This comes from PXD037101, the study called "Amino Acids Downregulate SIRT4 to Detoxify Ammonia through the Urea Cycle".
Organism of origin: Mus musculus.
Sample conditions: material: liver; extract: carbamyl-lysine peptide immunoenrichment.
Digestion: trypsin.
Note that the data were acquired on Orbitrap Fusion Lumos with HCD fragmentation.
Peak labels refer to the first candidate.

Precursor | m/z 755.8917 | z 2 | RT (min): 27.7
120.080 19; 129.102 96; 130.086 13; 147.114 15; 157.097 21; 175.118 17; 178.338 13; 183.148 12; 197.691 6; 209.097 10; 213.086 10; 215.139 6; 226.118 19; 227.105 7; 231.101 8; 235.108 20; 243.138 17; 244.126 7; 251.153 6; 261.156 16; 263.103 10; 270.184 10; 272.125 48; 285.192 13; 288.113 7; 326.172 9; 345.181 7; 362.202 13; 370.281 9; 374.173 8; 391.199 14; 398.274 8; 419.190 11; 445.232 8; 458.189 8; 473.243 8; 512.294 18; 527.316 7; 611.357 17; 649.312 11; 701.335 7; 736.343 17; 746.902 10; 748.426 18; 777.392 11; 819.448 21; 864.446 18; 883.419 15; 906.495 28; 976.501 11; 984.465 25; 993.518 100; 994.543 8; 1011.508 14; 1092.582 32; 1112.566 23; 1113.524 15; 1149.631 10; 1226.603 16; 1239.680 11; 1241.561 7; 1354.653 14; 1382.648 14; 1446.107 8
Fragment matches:
Imm-F	120.080
a2	129.102
b2	157.097
y1	175.118
int(DF-CO)	235.108
a3	244.126
int(DF)	263.103
b3	272.125
a4	391.199
b4	419.190
y8-NH3(2+)	445.232
y4	512.294
y5	611.357
y6	748.426
y7	819.448
y8	906.495
y9-NH3	976.501
y9	993.518
y10	1092.582
y11	1239.680
Top hit: GVDFVSSAHVSHLR
Probability: 0.99
PTMs: none
Precursor mass error: +0.0 ppm
Protein match: Transmembrane protein 53 (Tmem53, Q9D0Z3)
Residues: 243-256
Protein's organism: Mus musculus
Precursor neutral mass: 1509.769 Da
Order not fixed by the main ion series: G1-V2, S11-L13
Apparently also in the isolation window: KGVLETFSGTETNK, 2+, precursor 755.89. Ions: y1 147.114, y2 261.156, b3 285.192, y3 362.202, b4 398.274, b5 527.316, y6 649.312, y7 736.343, y8 883.419, y9 984.465